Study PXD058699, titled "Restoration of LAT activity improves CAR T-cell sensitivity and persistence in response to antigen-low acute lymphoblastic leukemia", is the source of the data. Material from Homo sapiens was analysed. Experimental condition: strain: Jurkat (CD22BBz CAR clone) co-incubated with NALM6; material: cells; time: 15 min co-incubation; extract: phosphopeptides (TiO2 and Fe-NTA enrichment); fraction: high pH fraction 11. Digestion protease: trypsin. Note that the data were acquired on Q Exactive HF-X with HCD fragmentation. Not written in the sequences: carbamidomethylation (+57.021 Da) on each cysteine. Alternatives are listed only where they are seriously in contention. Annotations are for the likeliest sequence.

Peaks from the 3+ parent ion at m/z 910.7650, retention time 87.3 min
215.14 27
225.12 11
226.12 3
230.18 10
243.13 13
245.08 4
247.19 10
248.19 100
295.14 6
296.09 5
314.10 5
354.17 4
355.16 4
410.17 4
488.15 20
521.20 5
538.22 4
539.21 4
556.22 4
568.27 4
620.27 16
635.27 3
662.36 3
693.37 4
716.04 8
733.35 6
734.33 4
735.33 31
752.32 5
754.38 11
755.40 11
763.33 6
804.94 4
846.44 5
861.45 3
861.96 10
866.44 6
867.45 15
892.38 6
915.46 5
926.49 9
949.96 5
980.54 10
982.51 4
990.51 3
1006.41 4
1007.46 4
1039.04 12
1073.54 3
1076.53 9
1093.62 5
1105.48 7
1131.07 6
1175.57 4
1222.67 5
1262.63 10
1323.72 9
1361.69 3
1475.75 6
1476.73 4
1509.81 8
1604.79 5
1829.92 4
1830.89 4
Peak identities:
y2 248.19
y6 735.33
y7 867.45
y8 980.54
y9 1093.62
y10 1222.67
y11 1323.72
y11++ 662.36
y13 1509.81
y13++ 755.40
y14++ 804.94
y15++ 861.96
y16++ 926.49
y17++ 990.51
y18++ 1039.04
b2 243.13
y2-H2O 230.18
y5-H2O 620.27
y19-H3PO4++ 1073.54
y20-H3PO4++ 1131.07
b2-H2O 225.12
b3-H2O 354.17
b5-H3PO4 556.22
a2 215.14
int PQ 226.12
int ED 245.08
int PQE 355.16
int PCDD 488.15
int PQENV 568.27
Suggested sequence: ELEDS(ph)PQENVSVTEIIK(+4)PCDDPK(+4) - very strong
Modifications: phosphorylation on S5, a SILAC label on K17 and a SILAC label on K23
Precursor mass error: +5.0 ppm
Backbone bonds with an ion: 14 of 22
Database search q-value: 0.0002
From protein: DnaJ homolog subfamily C member 21 (DNAJC21, Q5F1R6)
Observed mass: 2729.273 Da
Residues whose order the peaks leave open: E1-L2, E3-S5, S11-V12, P18-D21, P22-K23